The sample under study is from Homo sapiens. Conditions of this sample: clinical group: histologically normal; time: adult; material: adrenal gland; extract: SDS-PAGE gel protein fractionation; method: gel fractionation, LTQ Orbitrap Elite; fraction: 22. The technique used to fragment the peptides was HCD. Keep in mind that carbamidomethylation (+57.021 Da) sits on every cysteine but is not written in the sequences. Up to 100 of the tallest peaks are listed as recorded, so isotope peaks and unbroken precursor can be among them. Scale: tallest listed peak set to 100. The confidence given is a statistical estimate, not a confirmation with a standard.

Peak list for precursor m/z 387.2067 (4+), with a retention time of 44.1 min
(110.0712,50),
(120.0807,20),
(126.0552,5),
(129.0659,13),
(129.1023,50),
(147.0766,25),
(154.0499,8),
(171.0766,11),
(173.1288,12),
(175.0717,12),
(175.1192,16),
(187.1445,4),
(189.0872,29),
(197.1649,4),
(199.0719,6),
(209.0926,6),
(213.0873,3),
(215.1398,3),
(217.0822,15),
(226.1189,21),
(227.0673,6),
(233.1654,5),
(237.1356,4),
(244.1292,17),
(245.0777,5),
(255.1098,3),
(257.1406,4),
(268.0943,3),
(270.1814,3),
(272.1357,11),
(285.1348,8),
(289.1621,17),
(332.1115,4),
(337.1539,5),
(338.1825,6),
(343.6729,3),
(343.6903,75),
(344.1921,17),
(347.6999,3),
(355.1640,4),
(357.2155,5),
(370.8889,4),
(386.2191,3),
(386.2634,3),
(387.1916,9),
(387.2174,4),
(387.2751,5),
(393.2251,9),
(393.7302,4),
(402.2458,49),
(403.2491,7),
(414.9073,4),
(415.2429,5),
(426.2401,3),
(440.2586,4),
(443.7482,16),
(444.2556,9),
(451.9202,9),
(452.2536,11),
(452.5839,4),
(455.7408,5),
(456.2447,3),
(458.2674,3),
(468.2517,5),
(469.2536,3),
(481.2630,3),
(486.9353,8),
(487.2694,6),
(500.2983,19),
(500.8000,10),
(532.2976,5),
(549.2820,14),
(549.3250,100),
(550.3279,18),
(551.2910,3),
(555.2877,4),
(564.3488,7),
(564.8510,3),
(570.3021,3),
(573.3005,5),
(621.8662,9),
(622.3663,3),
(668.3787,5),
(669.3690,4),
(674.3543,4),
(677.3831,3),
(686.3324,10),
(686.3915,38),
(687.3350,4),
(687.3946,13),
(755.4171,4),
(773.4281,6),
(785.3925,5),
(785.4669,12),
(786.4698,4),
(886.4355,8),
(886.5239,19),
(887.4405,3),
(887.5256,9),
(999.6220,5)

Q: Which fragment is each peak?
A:
175.1192 → y1
289.1621 → y2
402.2458 → y3
343.6903 → y5^2
393.2251 → y6^2
443.7482 → y7^2
500.2983 → y8^2
414.9073 → y10^3
486.9353 → y12^3
175.0717 → b2
272.1357 → y2-NH3
147.0766 → a2
187.1445 → int IT-CO
189.0872 → int SE-CO
199.0719 → int SE-H2O
215.1398 → int IT
217.0822 → int SE
227.0673 → int ED-H2O
237.1356 → int VH
244.1292 → int DK
245.0777 → int ED
257.1406 → int HF-CO
285.1348 → int HF
332.1115 → int SED
338.1825 → int TVH
357.2155 → int DKI
110.0712 → H immonium
120.0807 → F immonium
344.1921 → y5^2 M+1
393.7302 → y6^2 M+1
403.2491 → y3 M+1
415.2429 → y10^3 M+1
487.2694 → y12^3 M+1
500.8000 → y8^2 M+1

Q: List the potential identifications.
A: SSEDKITVHFINR (99%)

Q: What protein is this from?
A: Adrenodoxin, mitochondrial (FDX1, P10109), residues 62 to 74.